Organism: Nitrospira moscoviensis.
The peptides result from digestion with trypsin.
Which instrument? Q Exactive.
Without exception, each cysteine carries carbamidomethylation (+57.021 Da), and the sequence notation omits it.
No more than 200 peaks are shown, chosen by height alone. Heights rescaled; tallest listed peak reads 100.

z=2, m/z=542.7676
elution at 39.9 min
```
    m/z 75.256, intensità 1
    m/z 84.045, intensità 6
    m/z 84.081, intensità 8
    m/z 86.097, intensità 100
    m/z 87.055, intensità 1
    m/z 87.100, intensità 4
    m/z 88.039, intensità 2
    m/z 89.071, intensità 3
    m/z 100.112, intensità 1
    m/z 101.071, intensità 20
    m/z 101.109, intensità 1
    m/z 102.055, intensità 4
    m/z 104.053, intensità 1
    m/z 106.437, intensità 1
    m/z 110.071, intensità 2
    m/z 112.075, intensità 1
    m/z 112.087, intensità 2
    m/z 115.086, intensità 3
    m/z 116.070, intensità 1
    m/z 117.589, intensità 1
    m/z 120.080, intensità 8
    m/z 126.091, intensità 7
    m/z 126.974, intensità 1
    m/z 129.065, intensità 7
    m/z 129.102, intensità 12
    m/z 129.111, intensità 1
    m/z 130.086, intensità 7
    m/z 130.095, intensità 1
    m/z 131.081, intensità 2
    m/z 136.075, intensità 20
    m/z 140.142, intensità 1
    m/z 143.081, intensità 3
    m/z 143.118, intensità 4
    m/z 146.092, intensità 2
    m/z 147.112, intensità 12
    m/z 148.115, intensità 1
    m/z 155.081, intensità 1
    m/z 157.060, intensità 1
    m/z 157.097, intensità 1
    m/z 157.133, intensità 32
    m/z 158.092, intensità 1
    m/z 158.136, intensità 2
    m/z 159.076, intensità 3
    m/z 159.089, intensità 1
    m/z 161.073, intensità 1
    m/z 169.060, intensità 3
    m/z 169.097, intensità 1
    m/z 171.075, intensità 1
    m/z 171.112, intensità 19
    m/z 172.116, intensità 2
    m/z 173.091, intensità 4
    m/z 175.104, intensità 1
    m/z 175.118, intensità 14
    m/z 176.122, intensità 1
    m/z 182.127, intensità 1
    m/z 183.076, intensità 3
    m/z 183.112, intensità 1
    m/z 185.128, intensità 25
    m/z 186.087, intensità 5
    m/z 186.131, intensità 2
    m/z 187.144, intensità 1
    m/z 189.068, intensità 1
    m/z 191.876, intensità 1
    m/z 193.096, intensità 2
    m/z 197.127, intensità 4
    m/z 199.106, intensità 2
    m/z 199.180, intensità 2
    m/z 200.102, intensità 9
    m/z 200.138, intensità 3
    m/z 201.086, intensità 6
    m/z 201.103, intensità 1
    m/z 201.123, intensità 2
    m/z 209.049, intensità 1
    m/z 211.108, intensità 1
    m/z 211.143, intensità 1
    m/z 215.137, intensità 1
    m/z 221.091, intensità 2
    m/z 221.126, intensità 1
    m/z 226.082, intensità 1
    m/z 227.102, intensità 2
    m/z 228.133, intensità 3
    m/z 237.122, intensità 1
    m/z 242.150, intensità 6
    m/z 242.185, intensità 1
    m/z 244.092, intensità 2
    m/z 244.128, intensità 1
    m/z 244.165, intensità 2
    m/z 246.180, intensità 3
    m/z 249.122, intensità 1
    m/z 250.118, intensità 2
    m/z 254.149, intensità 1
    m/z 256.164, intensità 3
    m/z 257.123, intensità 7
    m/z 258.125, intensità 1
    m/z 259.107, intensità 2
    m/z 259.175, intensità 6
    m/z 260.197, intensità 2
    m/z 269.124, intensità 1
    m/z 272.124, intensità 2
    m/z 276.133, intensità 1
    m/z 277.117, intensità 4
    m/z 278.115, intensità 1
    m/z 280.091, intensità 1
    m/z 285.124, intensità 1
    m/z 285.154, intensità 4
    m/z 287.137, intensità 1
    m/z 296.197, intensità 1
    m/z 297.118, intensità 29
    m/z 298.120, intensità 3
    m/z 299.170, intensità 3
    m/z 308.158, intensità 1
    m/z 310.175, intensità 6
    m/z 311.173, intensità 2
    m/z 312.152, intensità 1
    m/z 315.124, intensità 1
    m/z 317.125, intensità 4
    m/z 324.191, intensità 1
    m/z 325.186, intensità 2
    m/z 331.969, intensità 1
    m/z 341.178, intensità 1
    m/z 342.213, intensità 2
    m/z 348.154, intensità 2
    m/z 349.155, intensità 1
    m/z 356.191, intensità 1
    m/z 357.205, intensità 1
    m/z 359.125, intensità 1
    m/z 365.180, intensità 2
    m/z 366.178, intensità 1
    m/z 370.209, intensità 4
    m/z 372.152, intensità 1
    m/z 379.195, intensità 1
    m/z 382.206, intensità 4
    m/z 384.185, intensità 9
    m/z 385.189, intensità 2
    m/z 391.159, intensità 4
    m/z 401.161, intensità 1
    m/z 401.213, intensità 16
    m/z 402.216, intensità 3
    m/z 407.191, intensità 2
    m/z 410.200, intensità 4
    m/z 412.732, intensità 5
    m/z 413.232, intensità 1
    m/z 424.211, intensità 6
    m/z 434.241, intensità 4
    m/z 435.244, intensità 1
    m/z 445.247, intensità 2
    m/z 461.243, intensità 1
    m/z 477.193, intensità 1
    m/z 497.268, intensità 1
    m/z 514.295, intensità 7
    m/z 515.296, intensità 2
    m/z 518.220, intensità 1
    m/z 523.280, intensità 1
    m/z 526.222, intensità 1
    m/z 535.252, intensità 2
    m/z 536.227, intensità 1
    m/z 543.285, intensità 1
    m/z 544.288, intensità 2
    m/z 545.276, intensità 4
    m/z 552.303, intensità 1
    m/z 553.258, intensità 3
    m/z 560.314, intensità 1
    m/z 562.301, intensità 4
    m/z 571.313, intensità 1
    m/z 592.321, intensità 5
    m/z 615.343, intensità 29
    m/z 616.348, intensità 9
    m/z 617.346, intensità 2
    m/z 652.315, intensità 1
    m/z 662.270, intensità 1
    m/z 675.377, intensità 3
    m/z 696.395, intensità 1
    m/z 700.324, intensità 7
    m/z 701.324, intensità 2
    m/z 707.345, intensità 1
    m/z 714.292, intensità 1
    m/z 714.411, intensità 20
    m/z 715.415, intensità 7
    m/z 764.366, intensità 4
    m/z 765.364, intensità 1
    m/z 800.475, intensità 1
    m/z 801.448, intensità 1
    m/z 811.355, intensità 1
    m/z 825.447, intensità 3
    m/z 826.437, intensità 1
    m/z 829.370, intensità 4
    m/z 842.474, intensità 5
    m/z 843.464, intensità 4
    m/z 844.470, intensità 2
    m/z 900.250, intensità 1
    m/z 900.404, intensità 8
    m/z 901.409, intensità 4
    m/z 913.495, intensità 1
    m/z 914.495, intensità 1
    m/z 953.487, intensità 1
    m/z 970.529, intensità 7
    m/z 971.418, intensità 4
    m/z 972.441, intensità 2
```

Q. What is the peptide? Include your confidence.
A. LAAEFENYK
Assignment confidence: 99%

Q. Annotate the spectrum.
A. {"147.112": "y1", "310.175": "y2", "553.258": "y4", "700.324": "y5", "829.370": "y6", "900.404": "y7", "185.128": "b2", "256.164": "b3", "129.102": "y1-H2O", "130.086": "y1-NH3", "407.191": "y3-NH3", "535.252": "y4-H2O", "536.227": "y4-NH3", "811.355": "y6-H2O", "157.133": "a2", "272.124": "internal AAE", "348.154": "internal AEF", "391.159": "internal FEN", "477.193": "internal AEFE", "84.045": "immonium E-H2O", "84.081": "immonium K-NH3", "86.097": "immonium L/I", "87.055": "immonium N", "102.055": "immonium E", "120.080": "immonium F", "136.075": "immonium Y", "87.100": "immonium L/I M+1", "148.115": "y1 M+1", "158.136": "a2 M+1", "186.131": "b2 M+1", "349.155": "internal AEF M+1", "701.324": "y5 M+1", "901.409": "y7 M+1"}
Probably co-isolated: LGAQVTLPER, charge 2, m/z 542.31; its peaks: b2 171.112, y1 175.118, b3 242.150, b4 370.209, y3 401.213, y4 514.295, y5 615.343, y6 714.411, y7 842.474, y9 970.529